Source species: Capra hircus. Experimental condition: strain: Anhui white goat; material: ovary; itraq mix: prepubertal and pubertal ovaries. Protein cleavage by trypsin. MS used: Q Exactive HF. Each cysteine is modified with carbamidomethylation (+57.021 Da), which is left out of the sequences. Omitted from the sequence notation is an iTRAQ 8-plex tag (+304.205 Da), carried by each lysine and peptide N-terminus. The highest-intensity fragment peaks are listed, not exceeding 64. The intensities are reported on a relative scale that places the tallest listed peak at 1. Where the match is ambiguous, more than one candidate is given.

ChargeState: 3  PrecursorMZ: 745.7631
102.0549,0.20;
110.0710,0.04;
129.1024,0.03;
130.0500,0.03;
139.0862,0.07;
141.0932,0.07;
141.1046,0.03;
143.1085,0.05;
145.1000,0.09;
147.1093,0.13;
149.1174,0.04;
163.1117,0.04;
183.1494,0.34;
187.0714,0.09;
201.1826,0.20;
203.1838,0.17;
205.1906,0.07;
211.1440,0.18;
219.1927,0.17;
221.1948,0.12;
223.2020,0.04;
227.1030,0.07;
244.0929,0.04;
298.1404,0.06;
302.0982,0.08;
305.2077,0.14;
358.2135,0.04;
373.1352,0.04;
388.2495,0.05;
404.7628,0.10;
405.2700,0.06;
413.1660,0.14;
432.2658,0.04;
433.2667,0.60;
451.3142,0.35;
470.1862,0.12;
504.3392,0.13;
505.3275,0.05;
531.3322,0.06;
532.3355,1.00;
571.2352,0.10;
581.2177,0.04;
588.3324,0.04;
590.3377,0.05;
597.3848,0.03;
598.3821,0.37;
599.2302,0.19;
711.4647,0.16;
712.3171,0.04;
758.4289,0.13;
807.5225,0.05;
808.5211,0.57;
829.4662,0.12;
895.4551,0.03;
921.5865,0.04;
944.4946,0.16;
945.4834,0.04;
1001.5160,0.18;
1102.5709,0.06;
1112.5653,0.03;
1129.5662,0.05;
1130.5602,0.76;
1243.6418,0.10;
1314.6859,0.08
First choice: QVPEADGELALPLFK
Assignment confidence: high, 99%
Lower-ranked matches: -
Mods: only the fixed ones
Chemical formula: C89[13C]14H167N23[15N]2O29
Explained intensity: 73%
Cleavages seen: 13 of 14
Precursor neutral mass: 2234.267 Da
Order not shown by the fragments: P3-E4
Assignments: imm. E (102.0549), int(LP-CO) (183.1494), int(AD) (187.0714), int(LP) (211.1440), int(PE) (227.1030), int(ADG) (244.0929), int(PEA) (298.1404), int(DGE) (302.0982), int(EADG) (373.1352), y4^2+ (404.7628), a1 (405.2700), int(PEAD) (413.1660), b1 (433.2667), y1 (451.3142), int(PEADG) (470.1862), a2 (504.3392), b2 (532.3355), y2 (598.3821), int(PEADGE) (599.2302), y3 (711.4647), b4 (758.4289), y4 (808.5211), b5 (829.4662), b6 (944.4946), b7 (1001.5160), b8 (1130.5602), b9 (1243.6418), b10 (1314.6859)